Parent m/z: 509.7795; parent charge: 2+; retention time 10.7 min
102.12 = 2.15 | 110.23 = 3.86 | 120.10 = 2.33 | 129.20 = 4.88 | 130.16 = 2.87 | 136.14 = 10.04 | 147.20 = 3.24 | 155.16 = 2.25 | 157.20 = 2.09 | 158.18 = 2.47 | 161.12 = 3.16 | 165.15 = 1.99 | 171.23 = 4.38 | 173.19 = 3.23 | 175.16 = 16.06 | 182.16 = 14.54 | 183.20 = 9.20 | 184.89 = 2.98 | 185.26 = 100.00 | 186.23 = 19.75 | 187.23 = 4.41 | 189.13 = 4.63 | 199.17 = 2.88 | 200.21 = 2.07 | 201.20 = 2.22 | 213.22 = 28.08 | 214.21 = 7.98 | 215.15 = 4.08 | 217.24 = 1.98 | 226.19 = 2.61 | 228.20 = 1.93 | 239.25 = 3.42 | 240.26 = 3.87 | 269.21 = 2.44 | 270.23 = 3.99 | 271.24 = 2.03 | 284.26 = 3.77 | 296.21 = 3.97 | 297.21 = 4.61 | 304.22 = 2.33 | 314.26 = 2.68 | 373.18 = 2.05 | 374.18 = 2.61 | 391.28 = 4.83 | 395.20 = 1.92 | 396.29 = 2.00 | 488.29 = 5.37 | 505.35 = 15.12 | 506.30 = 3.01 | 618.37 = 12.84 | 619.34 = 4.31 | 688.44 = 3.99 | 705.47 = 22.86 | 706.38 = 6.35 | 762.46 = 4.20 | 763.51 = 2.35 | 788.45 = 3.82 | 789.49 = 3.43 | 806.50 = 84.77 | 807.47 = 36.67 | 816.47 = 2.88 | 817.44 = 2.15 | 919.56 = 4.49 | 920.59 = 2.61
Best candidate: VITSINSER (prob. 99%)
Chemical formula: C42H75N13O16 | Share of listed intensity explained: 68% | Protein's organism: Apis mellifera | Observed mass: 1017.544 Da | Order taken from the database: none
Interpreted peaks:
175.16 → y1
304.22 → y2
391.28 → y3
505.35 → y4
618.37 → y5
705.47 → y6
806.50 → y7
919.56 → y8
213.22 → b2
314.26 → b3
157.20 → y1-H2O
158.18 → y1-NH3
488.29 → y4-NH3
688.44 → y6-NH3
788.45 → y7-H2O
296.21 → b3-H2O
185.26 → a2
506.30 → y4 13C
619.34 → y5 13C
706.38 → y6 13C
807.47 → y7 13C
920.59 → y8 13C

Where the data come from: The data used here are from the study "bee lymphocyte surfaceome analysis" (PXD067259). The analysed material came from Apis mellifera. Conditions of this sample: material: hemocytes; extract: cell-surface tryptic shaving peptides. The digesting enzyme was trypsin. The spectra come from Orbitrap Exploris 240, and fragmentation was by HCD. Fragment tolerance: 0.5 m/z.